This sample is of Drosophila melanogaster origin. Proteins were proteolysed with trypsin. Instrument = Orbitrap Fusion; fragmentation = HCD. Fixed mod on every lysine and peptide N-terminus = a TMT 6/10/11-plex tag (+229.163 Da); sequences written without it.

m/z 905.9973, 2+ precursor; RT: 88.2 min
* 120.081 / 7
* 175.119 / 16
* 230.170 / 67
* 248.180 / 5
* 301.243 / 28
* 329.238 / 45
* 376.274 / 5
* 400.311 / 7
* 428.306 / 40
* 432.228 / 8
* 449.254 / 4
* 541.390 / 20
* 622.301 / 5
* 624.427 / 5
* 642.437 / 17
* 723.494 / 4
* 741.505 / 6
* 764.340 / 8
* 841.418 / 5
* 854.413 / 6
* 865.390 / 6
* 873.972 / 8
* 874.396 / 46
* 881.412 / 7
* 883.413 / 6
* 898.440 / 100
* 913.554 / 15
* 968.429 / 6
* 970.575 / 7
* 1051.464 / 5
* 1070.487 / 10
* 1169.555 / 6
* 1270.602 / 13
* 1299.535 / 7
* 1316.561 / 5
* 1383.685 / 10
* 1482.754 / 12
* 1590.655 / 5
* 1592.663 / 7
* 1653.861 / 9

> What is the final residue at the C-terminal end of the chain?
Arginine, written R.

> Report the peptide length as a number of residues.
Length: 15 residues.

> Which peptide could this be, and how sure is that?
* VVITVGDGPGFYTTR: 99%

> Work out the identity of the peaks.
120.081	imm(F)
175.119	y1
230.170	intact tag
301.243	a1
329.238	b1
400.311	a2
428.306	b2
541.390	b3
624.427	b4-H2O
642.437	b4
723.494	b5-H2O
741.505	b5
841.418	y7
881.412	y8-NH3
898.440	y8
913.554	b7
970.575	b8
1070.487	y10
1169.555	y11
1270.602	y12
1383.685	y13
1482.754	y14

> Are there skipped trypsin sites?
Missed cleavages: none.

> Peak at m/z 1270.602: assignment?
The ion observed at m/z 1270.602 is y12. It represents the last 12 residues (TVGDGPGFYTTR), charge 1+.

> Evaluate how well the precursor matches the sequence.
Computed m/z 905.9987, giving -1.5 ppm error.